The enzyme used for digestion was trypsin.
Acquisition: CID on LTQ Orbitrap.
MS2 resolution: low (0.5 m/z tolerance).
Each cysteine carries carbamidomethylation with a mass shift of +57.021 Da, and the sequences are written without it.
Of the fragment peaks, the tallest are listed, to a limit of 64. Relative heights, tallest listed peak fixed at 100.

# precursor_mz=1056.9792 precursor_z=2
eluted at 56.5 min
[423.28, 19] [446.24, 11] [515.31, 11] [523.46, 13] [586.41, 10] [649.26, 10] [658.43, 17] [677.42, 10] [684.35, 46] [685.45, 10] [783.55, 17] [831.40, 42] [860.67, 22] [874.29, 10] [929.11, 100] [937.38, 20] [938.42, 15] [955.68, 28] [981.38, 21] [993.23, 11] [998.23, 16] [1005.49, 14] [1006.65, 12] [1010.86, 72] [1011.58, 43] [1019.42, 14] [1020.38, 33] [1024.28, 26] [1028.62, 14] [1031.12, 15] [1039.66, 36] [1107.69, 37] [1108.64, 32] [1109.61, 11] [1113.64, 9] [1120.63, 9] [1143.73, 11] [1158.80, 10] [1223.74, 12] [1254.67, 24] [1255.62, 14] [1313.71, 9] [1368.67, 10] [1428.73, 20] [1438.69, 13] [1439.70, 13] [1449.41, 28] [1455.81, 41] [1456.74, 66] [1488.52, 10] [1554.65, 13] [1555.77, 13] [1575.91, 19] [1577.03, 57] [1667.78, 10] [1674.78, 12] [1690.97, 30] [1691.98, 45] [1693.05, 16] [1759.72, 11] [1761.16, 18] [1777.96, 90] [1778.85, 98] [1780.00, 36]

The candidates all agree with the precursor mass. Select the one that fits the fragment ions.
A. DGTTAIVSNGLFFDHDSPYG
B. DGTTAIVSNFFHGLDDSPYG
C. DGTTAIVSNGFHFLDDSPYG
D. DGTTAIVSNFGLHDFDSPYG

The answer is DGTTAIVSNFGLHDFDSPYG, option D. Matched ions (b and y): 16 for A, 16 for B, 14 for C and 19 for D.

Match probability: 0.99
Labelled peaks: 423.28 (y4), 446.24 (b5), 658.43 (b7), 937.38 (y8), 938.42 (y8 iso1), 1107.69 (y10), 1108.64 (y10 iso1), 1158.80 (b12-H2O), 1254.67 (y11), 1255.62 (y11 iso1), 1313.71 (b13), 1368.67 (y12), 1428.73 (b14), 1438.69 (y13-NH3), 1439.70 (y13-NH3 iso1), 1455.81 (y13), 1554.65 (y14), 1555.77 (y14 iso1), 1575.91 (b15), 1667.78 (y15), 1690.97 (b16), 1777.96 (b17), 1778.85 (b17 iso1)